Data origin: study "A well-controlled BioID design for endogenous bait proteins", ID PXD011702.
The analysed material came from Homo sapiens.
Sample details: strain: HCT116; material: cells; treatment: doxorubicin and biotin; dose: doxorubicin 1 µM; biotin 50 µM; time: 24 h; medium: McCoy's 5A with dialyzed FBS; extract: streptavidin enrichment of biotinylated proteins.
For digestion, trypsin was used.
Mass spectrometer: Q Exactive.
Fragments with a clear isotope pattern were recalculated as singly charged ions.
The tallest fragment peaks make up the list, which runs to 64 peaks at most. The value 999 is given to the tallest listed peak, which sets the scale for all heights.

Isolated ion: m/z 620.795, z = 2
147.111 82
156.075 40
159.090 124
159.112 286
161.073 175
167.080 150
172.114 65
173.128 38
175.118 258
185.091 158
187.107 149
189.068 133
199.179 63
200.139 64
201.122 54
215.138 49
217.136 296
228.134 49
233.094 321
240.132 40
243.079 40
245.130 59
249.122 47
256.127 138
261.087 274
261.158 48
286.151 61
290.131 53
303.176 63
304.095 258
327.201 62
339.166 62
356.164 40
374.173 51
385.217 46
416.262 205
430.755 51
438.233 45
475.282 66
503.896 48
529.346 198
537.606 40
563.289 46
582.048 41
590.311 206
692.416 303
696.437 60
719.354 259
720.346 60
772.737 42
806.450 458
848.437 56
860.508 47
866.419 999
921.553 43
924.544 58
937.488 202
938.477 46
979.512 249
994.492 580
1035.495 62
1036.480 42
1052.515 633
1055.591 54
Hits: {"GMDMNYIIQR": "99%"}
Modifications: none
Formula: C52H85N15O16S2
Theoretical neutral mass: 1239.5740 Da
Explained intensity: 30%
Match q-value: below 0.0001
From protein: SAP30-binding protein (SAP30BP, Q9UHR5)
Species: Homo sapiens
Observed mass: 1239.575 Da
Order taken from the database: G1-M2, N5-Y6
Annotation:
147.111 82 ?
156.075 40 ?
159.090 124 ?
159.112 286 ?
161.073 175 a2
167.080 150 ?
172.114 65 ?
173.128 38 ?
175.118 258 y1
185.091 158 ?
187.107 149 ?
189.068 133 b2
199.179 63 ?
200.139 64 ?
201.122 54 ?
215.138 49 ?
217.136 296 ?
228.134 49 ?
233.094 321 ?
240.132 40 ?
243.079 40 ?
245.130 59 ?
249.122 47 ?
256.127 138 ?
261.087 274 ?
261.158 48 ?
286.151 61 y2-NH3
290.131 53 ?
303.176 63 y2
304.095 258 b3
327.201 62 ?
339.166 62 ?
356.164 40 ?
374.173 51 ?
385.217 46 ?
416.262 205 y3
430.755 51 ?
438.233 45 ?
475.282 66 ?
503.896 48 ?
529.346 198 y4
537.606 40 ?
563.289 46 ?
582.048 41 ?
590.311 206 ?
692.416 303 ?
696.437 60 ?
719.354 259 ?
720.346 60 ?
772.737 42 ?
806.450 458 y6
848.437 56 ?
860.508 47 ?
866.419 999 ?
921.553 43 ?
924.544 58 ?
937.488 202 y7
938.477 46 ?
979.512 249 ?
994.492 580 ?
1035.495 62 y8-NH3
1036.480 42 ?
1052.515 633 y8
1055.591 54 ?